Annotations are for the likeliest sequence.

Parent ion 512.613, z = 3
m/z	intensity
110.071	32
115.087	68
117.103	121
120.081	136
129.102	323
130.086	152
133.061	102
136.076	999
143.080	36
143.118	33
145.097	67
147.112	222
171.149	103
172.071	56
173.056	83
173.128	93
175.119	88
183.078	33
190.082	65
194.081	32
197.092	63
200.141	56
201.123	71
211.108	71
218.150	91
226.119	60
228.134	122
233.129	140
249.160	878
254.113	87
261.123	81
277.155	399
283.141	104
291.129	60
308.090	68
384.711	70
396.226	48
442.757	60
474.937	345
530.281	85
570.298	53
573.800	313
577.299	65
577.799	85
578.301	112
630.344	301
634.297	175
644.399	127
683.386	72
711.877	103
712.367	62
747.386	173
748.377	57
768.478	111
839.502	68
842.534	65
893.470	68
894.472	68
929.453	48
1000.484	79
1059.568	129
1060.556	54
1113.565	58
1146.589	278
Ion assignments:
147.112,y1 +K
218.150,y2 +A
768.478,y7
839.502,y8 +A
1059.568,y10 +GM[+31.9898]
530.281,y10++
1146.589,y11 +S
573.800,y11++
630.344,y12++ +I
711.877,y13++ +Y
277.155,b2 +IY
129.102,y1-H2O
130.086,y1-NH3
200.141,y2-H2O
201.123,y2-NH3
249.160,a2
308.090,internal-SGM[+31.9898]
136.076,Imm-Y
Peptide matches:
#1 IYISGM[+31.9898]APRPSLAK - 90%
Modified residues: dioxidation on M6
Formula: C68H114N18O20S
Monoisotopic mass: 1534.8177 Da
Intensity explained: 55%
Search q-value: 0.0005
From protein: Vitronectin (VTN, P04004)
Residues: 354-367
Taxon: Homo sapiens
Neutral mass: 1534.817 Da
Residues whose order the peaks leave open: G5-M6, P8-L12

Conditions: Sample source (organism): Homo sapiens. Recorded for this sample: material: depleted plasma; time: baseline; treatment: none (pre-treatment); clinical group: axial spondyloarthritis, responder. Protein digestion was performed with trypsin. MS/MS acquired on Q Exactive HF.